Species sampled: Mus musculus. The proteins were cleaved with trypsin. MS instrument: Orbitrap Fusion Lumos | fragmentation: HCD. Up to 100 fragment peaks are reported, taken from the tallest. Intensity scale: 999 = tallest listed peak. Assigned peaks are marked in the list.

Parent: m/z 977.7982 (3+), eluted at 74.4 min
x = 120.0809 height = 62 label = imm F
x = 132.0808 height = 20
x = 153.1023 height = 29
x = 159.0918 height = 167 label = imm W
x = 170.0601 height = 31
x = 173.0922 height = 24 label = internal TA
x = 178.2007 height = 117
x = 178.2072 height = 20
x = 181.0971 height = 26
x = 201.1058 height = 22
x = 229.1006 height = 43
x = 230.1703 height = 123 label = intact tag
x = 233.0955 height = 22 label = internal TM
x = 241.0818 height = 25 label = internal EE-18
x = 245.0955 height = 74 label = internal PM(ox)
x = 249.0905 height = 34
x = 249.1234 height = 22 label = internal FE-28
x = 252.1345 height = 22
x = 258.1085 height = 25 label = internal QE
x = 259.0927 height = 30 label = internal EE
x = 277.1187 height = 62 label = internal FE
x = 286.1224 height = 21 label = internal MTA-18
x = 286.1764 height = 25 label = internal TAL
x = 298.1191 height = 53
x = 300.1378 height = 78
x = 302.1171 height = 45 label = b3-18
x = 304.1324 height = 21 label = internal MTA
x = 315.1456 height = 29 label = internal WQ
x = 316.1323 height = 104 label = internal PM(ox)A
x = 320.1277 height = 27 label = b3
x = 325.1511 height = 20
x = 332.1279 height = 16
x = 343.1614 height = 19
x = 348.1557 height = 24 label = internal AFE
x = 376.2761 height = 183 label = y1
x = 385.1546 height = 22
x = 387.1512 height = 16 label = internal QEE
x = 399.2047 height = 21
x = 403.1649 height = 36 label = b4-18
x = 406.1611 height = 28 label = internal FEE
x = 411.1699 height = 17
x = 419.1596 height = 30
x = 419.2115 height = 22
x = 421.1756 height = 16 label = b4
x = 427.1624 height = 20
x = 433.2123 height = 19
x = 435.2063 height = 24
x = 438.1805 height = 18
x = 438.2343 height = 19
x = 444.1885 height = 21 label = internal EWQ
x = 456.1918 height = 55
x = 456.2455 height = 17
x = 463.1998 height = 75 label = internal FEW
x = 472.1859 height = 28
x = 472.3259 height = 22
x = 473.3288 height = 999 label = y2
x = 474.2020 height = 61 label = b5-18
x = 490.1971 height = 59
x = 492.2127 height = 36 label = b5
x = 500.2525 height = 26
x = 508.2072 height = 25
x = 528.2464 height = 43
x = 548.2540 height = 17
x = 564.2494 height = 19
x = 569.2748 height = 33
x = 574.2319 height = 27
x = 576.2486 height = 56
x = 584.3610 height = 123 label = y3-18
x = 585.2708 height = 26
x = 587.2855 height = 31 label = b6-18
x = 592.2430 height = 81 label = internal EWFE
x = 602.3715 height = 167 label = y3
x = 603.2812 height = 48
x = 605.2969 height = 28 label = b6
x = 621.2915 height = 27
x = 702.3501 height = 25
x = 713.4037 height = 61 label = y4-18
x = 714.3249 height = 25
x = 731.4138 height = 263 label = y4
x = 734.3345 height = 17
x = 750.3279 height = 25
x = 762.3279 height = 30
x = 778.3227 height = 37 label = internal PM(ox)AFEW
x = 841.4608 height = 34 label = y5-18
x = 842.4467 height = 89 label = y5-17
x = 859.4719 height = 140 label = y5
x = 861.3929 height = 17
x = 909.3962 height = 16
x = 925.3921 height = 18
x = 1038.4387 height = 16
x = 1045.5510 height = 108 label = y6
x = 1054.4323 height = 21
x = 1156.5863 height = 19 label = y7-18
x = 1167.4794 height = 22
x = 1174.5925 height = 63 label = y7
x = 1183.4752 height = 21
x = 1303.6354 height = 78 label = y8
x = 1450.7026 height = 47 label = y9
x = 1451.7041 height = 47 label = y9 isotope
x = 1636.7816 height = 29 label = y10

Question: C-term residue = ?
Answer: The residue is lysine (K).

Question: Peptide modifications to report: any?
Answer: Yes - oxidation on M9 and a TMT 6/10/11-plex tag on K22.

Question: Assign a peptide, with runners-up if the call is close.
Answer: STMTALVPM(ox)AFEWFEEWQEEPK(tmt)
Certainty: highly likely